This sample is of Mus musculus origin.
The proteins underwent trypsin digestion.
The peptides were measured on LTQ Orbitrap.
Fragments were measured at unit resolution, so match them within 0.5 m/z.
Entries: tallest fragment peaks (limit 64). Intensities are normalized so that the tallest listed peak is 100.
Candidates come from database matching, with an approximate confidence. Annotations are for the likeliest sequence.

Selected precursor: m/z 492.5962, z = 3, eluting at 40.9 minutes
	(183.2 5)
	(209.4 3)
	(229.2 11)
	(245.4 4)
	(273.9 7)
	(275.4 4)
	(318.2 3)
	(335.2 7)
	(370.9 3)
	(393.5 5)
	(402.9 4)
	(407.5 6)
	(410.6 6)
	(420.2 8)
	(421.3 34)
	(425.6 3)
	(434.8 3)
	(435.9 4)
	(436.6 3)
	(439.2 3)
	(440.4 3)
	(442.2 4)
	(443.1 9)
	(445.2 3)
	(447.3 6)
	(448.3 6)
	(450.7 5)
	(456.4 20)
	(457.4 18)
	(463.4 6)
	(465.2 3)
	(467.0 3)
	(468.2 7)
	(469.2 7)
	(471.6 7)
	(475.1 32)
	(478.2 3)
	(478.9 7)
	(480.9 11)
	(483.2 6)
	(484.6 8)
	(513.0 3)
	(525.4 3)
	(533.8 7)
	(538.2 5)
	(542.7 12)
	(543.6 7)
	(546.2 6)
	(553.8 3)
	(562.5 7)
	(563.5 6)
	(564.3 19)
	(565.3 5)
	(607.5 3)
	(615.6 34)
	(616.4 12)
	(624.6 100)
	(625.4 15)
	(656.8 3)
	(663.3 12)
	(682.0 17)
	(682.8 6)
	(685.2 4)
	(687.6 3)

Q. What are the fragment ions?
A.
- 335.2: y3
- 564.3: y6
- 663.3: y7
- 542.7: y11^2+
- 624.6: y12^2+
- 682.0: y13^2+
- 229.2: b2
- 615.6: y12-H2O^2+
- 421.3: a4
- 565.3: y6 isotope

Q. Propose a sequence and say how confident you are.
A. LDYGQHVVAGTPGR[Label:13C(6)]
Confidence in the match: high, 99%

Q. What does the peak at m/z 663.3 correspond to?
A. Identity of m/z 663.3: y7 - the last 7 residues (VAGTPGR), charge 1+.

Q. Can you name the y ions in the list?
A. y3, y6, y7, y11, y12 and y13.